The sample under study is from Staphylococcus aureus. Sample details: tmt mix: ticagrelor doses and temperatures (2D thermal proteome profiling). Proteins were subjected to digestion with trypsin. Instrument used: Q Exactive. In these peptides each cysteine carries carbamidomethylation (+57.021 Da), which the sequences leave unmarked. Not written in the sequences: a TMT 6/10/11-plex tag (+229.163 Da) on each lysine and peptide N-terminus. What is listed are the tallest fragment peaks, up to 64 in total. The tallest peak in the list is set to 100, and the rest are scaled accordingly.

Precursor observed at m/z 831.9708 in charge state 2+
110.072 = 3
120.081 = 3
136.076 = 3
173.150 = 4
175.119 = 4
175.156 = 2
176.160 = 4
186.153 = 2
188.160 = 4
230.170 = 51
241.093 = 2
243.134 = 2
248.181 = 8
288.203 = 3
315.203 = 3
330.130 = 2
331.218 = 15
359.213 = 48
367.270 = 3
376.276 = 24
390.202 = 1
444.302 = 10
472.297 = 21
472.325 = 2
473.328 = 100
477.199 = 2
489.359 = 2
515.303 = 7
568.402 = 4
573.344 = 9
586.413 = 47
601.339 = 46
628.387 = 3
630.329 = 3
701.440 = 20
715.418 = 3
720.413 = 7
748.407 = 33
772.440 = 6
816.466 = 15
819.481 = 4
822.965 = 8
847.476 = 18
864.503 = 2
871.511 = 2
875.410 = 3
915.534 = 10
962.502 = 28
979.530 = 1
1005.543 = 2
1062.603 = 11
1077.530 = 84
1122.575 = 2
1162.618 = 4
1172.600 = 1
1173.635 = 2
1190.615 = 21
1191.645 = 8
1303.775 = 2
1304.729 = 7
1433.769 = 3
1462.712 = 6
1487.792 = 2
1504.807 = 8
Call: EIEFVDDLPK (high, 99%)
Theoretical neutral mass: 1661.9282 Da; Backbone bonds with an ion: 9 of 9; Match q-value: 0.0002; Measured neutral mass: 1661.927 Da; Order not fixed by the main ion series: none
Peak identities:
110.072 = 3 (unassigned)
120.081 = 3 (Imm-F)
136.076 = 3 (unassigned)
173.150 = 4 (unassigned)
175.119 = 4 (unassigned)
175.156 = 2 (unassigned)
176.160 = 4 (unassigned)
186.153 = 2 (unassigned)
188.160 = 4 (unassigned)
230.170 = 51 (tag ion)
241.093 = 2 (unassigned)
243.134 = 2 (internal-IE)
248.181 = 8 (unassigned)
288.203 = 3 (unassigned)
315.203 = 3 (unassigned)
330.130 = 2 (internal-VDD)
331.218 = 15 (a(1))
359.213 = 48 (b(1))
367.270 = 3 (unassigned)
376.276 = 24 (y(1))
390.202 = 1 (internal-IEF)
444.302 = 10 (a(2))
472.297 = 21 (b(2))
472.325 = 2 (unassigned)
473.328 = 100 (y(2))
477.199 = 2 (internal-FVDD)
489.359 = 2 (unassigned)
515.303 = 7 (unassigned)
568.402 = 4 (y(3)-H2O)
573.344 = 9 (a(3))
586.413 = 47 (y(3))
601.339 = 46 (b(3))
628.387 = 3 (unassigned)
630.329 = 3 (unassigned)
701.440 = 20 (y(4))
715.418 = 3 (unassigned)
720.413 = 7 (a(4))
748.407 = 33 (b(4))
772.440 = 6 (unassigned)
816.466 = 15 (y(5))
819.481 = 4 (a(5))
822.965 = 8 (precursor-H2O 2+)
847.476 = 18 (b(5))
864.503 = 2 (unassigned)
871.511 = 2 (unassigned)
875.410 = 3 (unassigned)
915.534 = 10 (y(6))
962.502 = 28 (b(6))
979.530 = 1 (unassigned)
1005.543 = 2 (unassigned)
1062.603 = 11 (y(7))
1077.530 = 84 (b(7))
1122.575 = 2 (unassigned)
1162.618 = 4 (a(8))
1172.600 = 1 (b(8)-H2O)
1173.635 = 2 (y(8)-H2O)
1190.615 = 21 (b(8))
1191.645 = 8 (y(8))
1303.775 = 2 (unassigned)
1304.729 = 7 (y(9))
1433.769 = 3 (unassigned)
1462.712 = 6 (unassigned)
1487.792 = 2 (unassigned)
1504.807 = 8 (unassigned)